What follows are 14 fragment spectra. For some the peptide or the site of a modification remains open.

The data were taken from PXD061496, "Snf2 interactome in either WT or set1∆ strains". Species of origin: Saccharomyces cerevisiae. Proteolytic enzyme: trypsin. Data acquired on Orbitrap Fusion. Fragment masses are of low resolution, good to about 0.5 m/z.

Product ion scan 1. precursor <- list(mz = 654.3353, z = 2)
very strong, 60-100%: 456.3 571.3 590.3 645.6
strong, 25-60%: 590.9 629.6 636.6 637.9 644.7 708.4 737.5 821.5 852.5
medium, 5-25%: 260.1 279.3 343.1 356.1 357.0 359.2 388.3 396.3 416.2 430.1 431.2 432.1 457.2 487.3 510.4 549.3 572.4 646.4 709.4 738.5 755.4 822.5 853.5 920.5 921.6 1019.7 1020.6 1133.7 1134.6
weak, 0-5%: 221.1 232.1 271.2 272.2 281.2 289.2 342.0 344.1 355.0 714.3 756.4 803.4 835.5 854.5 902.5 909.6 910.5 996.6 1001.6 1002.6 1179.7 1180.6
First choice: KC[Carbamidomethyl]VVIHN[Deamidated]GSHR
Estimated probability: 99%
Calculated monoisotopic mass: 1306.6564 Da; Matched intensity: 66%; Cleavages seen: 10 of 10
Fragment annotation: 271.2 b2-H2O, 272.2 b2-NH3, 289.2 b2, 388.3 b3, 456.3 y4, 457.2 y4 iso1, 487.3 b4, 510.4 y9^2, 571.3 y5, 572.4 y5 iso1, 590.3 y10^2, 645.6 prec-H2O^2, 708.4 y6, 709.4 y6 iso1, 737.5 b6, 738.5 b6 iso1, 803.4 y7-H2O, 821.5 y7, 822.5 y7 iso1, 835.5 b7-NH3, 852.5 b7, 853.5 b7 iso1, 902.5 y8-H2O, 909.6 b8, 910.5 b8 iso1, 920.5 y8, 921.6 y8 iso1, 996.6 b9, 1001.6 y9-H2O, 1019.7 y9, 1020.6 y9 iso1, 1133.7 b10, 1134.6 b10 iso1, 1179.7 y10, 1180.6 y10 iso1

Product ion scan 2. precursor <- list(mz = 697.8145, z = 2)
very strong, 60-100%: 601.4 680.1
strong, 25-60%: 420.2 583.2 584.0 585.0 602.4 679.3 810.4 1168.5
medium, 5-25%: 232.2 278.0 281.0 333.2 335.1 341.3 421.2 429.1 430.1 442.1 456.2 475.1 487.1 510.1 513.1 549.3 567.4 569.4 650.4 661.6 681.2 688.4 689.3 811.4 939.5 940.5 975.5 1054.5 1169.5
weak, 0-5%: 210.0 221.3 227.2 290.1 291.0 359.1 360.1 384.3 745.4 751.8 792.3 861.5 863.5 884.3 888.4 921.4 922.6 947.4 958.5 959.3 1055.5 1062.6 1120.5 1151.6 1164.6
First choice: not identified

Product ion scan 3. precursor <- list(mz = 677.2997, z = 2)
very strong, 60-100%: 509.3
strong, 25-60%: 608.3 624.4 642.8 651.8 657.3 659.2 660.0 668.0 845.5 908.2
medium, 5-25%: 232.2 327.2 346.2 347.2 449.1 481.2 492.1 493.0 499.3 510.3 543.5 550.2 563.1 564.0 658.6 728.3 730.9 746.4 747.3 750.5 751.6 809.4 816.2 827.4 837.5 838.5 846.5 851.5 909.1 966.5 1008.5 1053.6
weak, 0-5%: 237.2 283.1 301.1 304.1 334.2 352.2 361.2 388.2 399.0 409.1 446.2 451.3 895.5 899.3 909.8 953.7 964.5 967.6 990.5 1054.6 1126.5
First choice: [Acetyl]-EESESAAVYNGR
Estimated probability: 55%
Fragment annotation: 232.2 y2, 283.1 b2-H2O, 301.1 b2, 346.2 y3, 388.2 b3, 499.3 b4-H2O, 509.3 y4, 510.3 y4 iso1, 608.3 y5, 657.3 b6-H2O, 668.0 prec-H2O^2, 728.3 b7-H2O, 746.4 b7, 747.3 b7 iso1, 750.5 y7, 751.6 y7 iso1, 827.4 b8-H2O, 837.5 y8, 838.5 y8 iso1, 845.5 b8, 846.5 b8 iso1, 966.5 y9, 967.6 y9 iso1, 990.5 b9-H2O, 1008.5 b9, 1053.6 y10, 1054.6 y10 iso1

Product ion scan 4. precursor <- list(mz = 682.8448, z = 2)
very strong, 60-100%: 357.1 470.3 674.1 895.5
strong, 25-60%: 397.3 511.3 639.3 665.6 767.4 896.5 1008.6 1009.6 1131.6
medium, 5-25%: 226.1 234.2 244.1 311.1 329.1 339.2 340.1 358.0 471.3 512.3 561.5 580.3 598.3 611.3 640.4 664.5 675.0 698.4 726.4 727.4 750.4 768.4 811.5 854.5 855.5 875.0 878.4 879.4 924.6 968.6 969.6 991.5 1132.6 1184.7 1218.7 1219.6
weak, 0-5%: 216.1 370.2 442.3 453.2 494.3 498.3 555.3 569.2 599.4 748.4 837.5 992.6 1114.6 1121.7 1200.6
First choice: [Formyl]-NTLLQQQNYSK
Estimated probability: 80%
Next best: NT[Formyl]LLQQQNYSK 10%
Fragment annotation for the leading candidate: 226.1 b2-H2O, 234.2 y2, 244.1 b2, 329.1 a3, 339.2 b3-H2O, 357.1 b3, 358.0 b3 iso1, 397.3 y3, 442.3 a4, 453.2 b4-NH3, 470.3 b4, 471.3 b4 iso1, 494.3 y4-NH3, 511.3 y4, 512.3 y4 iso1, 561.5 y9^2, 580.3 b5-H2O, 598.3 b5, 599.4 b5 iso1, 639.3 y5, 640.4 y5 iso1, 674.1 prec-H2O^2, 698.4 a6, 726.4 b6, 727.4 b6 iso1, 750.4 y6-NH3, 767.4 y6, 768.4 y6 iso1, 837.5 b7-NH3, 854.5 b7, 855.5 b7 iso1, 878.4 y7-NH3, 879.4 y7-NH3 iso1, 895.5 y7, 896.5 y7 iso1, 968.6 b8, 969.6 b8 iso1, 991.5 y8-NH3, 992.6 y8-NH3 iso1, 1008.6 y8, 1009.6 y8 iso1, 1114.6 b9-NH3, 1121.7 y9, 1131.6 b9, 1132.6 b9 iso1, 1200.6 b10-H2O, 1218.7 b10, 1219.6 b10 iso1

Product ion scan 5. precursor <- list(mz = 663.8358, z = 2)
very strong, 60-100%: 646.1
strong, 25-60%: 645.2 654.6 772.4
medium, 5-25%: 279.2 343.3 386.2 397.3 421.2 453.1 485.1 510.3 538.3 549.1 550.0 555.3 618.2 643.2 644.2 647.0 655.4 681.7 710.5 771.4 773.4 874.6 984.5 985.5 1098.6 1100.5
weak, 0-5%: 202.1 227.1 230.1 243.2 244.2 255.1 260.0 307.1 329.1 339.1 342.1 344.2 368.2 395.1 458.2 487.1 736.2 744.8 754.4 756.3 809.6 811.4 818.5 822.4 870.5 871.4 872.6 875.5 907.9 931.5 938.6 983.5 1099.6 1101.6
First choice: LLDNVQAN[Deamidated]DPAR
Estimated probability: 80%
Next best: LLDNVQ[Deamidated]ANDPAR 10%
Fragment annotation for the leading candidate: 342.1 b3, 343.3 y3, 458.2 y4, 538.3 b5-NH3, 555.3 b5 or y5-H2O, 654.6 prec-H2O^2, 772.4 y7, 773.4 y7 iso1, 871.4 y8, 984.5 b9, 1100.5 y10, 1101.6 y10 iso1

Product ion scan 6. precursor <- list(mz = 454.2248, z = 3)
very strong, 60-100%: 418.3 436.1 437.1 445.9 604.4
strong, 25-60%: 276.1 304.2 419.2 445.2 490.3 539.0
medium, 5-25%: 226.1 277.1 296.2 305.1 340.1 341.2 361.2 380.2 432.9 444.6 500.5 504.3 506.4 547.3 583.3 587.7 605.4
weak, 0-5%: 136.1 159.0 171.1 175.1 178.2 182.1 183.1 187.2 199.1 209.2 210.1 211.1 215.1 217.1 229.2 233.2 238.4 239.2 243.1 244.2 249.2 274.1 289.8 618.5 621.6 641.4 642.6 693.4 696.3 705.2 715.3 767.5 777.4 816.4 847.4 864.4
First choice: unassigned

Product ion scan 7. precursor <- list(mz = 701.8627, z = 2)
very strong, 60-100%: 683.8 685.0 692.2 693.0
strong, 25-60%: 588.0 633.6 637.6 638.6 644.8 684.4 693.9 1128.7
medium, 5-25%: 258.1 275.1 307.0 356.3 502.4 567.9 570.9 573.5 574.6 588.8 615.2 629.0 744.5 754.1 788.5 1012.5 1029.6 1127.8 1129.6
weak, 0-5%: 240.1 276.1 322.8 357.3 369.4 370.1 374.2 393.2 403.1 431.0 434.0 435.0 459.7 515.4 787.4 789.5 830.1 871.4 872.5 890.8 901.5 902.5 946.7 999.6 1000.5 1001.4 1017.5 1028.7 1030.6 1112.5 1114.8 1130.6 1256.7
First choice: HHVQIQQQQQ[Deamidated]K
Estimated probability: 75%
Next best: HHVQIQ[Deamidated]QQQQK 20%
Fragment annotation for the leading candidate: 275.1 b2, 356.3 b3-H2O, 357.3 b3-H2O iso1, 374.2 b3, 502.4 b4, 629.0 b10^2, 633.6 y10^2, 693.0 prec-H2O^2, 788.5 y6, 789.5 y6 iso1, 871.4 b7, 901.5 y7, 999.6 b8, 1000.5 b8 iso1, 1012.5 y8-NH3, 1029.6 y8, 1030.6 y8 iso1, 1128.7 y9, 1129.6 y9 iso1, 1256.7 b10

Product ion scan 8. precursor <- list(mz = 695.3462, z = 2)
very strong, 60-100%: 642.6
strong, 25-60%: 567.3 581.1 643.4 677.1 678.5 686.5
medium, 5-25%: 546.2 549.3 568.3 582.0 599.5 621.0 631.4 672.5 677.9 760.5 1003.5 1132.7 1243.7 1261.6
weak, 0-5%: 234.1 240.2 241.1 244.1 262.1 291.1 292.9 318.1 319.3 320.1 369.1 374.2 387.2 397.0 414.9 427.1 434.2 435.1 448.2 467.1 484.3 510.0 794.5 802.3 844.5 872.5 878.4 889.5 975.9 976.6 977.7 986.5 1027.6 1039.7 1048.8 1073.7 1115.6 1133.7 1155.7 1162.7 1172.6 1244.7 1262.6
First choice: not identified

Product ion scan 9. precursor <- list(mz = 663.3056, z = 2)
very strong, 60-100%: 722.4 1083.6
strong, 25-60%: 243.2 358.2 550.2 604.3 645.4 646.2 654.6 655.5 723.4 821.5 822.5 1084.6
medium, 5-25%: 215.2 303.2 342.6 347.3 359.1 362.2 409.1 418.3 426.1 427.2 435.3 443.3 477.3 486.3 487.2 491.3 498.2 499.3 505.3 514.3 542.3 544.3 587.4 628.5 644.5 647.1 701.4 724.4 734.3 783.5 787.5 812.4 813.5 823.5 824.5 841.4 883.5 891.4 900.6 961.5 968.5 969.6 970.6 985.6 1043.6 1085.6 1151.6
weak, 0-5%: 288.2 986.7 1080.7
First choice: IEDFVD[Carbamidomethyl]DM[Oxidation]LR
Estimated probability: 60%
Next best: IEDFVDD[Carbamidomethyl]M[Oxidation]LR 10%
Fragment annotation for the leading candidate: 215.2 a2, 243.2 b2, 288.2 y2, 358.2 b3, 359.1 b3 iso1, 418.3 y3-NH3, 435.3 y3, 477.3 a4, 505.3 b4, 542.3 y8^2, 550.2 y4, 604.3 b5, 654.6 prec-H2O^2, 722.4 y5, 723.4 y5 iso1, 821.5 y6, 822.5 y6 iso1, 891.4 b7, 968.5 y7, 1083.6 y8, 1084.6 y8 iso1, 1151.6 b9

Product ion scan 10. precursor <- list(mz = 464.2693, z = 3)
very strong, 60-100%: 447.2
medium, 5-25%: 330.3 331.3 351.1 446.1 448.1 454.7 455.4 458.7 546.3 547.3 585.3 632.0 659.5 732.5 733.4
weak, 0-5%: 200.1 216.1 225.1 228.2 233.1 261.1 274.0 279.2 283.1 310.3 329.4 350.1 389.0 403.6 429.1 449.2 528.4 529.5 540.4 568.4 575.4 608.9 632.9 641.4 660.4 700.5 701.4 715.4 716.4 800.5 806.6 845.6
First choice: KLS[Formyl]DIFLSKPSK
Estimated probability: 85%
Calculated monoisotopic mass: 1389.7868 Da; Matched intensity: 40%; Cleavages seen: 6 of 11
Fragment annotation: 330.3 y6^2, 331.3 y3, 458.7 prec-H2O^3, 528.4 y5-H2O, 546.3 y5, 547.3 y5 iso1, 568.4 b5-NH3, 575.4 y10^2, 585.3 b5, 632.0 y11^2, 659.5 y6, 660.4 y6 iso1, 715.4 b6-NH3, 716.4 b6-NH3 iso1, 732.5 b6, 733.4 b6 iso1, 845.6 b7

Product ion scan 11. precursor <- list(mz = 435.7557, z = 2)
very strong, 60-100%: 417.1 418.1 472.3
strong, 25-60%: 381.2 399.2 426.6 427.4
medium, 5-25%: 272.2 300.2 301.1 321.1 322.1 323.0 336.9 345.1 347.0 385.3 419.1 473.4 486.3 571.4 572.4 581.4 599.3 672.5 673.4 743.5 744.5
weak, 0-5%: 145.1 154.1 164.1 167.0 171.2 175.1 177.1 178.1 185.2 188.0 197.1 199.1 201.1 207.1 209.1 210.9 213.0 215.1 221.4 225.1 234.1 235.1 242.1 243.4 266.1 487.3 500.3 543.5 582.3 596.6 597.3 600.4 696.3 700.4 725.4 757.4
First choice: [Acetyl]-KDITVPR
Estimated probability: 35%
Next best: K[Acetyl]DITVPR 20%
Fragment annotation for the leading candidate: 171.2 b1, 272.2 y2, 300.2 b5^2, 381.2 b3-H2O, 399.2 b3, 426.6 prec-H2O^2, 472.3 y4, 473.4 y4 iso1, 500.3 b4, 571.4 a5, 581.4 b5-H2O, 599.3 b5, 600.4 b5 iso1, 700.4 y6

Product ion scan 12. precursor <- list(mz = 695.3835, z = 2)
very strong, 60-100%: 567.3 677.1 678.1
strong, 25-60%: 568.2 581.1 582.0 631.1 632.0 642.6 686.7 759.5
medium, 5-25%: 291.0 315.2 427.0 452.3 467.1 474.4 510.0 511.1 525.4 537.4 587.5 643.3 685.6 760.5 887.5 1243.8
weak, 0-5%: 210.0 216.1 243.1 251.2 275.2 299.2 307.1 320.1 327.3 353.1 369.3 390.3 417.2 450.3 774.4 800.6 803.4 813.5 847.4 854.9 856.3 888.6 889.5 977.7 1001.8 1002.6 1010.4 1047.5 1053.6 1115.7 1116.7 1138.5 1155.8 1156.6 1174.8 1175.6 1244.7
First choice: RLFIGD[Carbamidomethyl]QNNKK
Estimated probability: 25%
Next best: [Carbamidomethyl]-RLFIGDQNNKK 25%
Fragment annotation for the leading candidate: 275.2 y2, 417.2 b3, 587.5 b5, 631.1 y5, 686.7 prec-H2O^2, 759.5 b6, 760.5 b6 iso1, 803.4 y6, 887.5 b7, 888.6 b7 iso1, 1001.8 b8, 1115.7 b9, 1243.8 b10, 1244.7 b10 iso1

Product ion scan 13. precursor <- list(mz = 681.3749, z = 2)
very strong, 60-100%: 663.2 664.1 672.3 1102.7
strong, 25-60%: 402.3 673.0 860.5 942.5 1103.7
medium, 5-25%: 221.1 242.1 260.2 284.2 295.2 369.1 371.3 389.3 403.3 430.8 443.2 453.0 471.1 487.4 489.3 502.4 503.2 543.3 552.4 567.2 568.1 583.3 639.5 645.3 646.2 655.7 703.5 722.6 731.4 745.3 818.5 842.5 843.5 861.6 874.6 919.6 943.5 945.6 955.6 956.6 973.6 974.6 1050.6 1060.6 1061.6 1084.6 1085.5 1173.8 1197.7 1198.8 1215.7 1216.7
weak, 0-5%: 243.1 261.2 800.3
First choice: [Acetyl]-LRQQYEIELK
Estimated probability: 85%
Calculated monoisotopic mass: 1360.7351 Da; Matched intensity: 46%; Cleavages seen: 6 of 9
Fragment annotation: 260.2 y2, 284.2 a2, 295.2 b2-NH3, 371.3 y3-H2O, 389.3 y3, 430.8 b6^2, 453.0 y7-H2O^2, 487.4 b7^2, 502.4 y4, 503.2 y4 iso1, 672.3 prec-H2O^2, 731.4 b5, 842.5 b6-H2O, 860.5 b6, 861.6 b6 iso1, 945.6 a7, 955.6 b7-H2O, 973.6 b7, 974.6 b7 iso1, 1050.6 y8, 1084.6 b8-H2O, 1102.7 b8, 1103.7 b8 iso1, 1197.7 b9-H2O, 1198.8 b9-H2O iso1, 1215.7 b9, 1216.7 b9 iso1

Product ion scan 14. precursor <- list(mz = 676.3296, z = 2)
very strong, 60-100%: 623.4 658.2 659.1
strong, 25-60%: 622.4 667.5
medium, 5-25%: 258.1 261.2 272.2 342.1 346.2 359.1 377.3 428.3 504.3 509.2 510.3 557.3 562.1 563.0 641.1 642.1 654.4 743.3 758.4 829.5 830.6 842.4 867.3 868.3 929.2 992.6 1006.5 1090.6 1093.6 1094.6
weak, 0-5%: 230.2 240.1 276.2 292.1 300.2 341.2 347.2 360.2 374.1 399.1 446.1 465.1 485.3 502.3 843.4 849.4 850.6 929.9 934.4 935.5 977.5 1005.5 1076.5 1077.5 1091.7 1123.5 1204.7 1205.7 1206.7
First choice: EKTD[Carbamidomethyl]IVDM[Oxidation]ATR
Estimated probability: 35%
Fragment annotation: 230.2 a2, 240.1 b2-H2O, 276.2 y2, 341.2 b3-H2O, 342.1 b3-NH3, 359.1 b3, 667.5 prec-H2O^2, 743.3 b6, 1005.5 b8, 1204.7 y10-H2O